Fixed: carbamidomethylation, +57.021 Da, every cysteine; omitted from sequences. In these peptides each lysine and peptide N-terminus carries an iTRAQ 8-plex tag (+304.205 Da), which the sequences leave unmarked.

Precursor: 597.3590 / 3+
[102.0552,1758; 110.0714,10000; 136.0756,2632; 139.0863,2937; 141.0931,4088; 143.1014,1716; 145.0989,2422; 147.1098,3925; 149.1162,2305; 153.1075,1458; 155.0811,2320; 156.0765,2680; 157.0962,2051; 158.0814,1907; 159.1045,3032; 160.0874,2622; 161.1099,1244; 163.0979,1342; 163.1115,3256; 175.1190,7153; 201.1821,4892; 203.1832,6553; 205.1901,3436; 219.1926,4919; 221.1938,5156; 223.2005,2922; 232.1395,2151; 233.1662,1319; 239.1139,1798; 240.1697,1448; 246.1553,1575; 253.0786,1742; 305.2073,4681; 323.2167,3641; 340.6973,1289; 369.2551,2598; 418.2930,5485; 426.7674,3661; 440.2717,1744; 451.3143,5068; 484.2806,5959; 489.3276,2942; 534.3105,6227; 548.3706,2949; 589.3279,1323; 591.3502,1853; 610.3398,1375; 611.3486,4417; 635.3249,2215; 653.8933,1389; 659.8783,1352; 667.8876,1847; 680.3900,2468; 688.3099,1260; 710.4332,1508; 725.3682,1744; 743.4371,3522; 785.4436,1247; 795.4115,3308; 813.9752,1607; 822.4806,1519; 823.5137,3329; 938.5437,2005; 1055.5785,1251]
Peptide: KDDITHILAR, very high, 99%
Modified residues: only the fixed ones
Bonds covered: 8 of 9
Observed mass: 1789.055 Da
Residues the ladder does not order: none
What each peak is:
y1	175.12
y2	246.16
y6	710.43
y7	823.51
y8	938.54
b1^2+	369.26
b2^2+	426.77
b3^2+	484.28
b5^2+	591.35
b6^2+	659.88
imm(H)	110.07

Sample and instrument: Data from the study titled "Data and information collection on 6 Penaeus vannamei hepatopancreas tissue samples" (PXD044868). The sample was prepared from Penaeus vannamei. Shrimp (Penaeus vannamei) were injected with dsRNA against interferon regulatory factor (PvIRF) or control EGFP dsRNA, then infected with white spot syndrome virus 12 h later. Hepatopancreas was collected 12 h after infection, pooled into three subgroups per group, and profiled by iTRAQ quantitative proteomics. Sample details: material: hepatopancreas; treatment: white spot syndrome virus infection; time: 12 h post infection. Digestion enzyme: trypsin. Recorded on Q Exactive HF.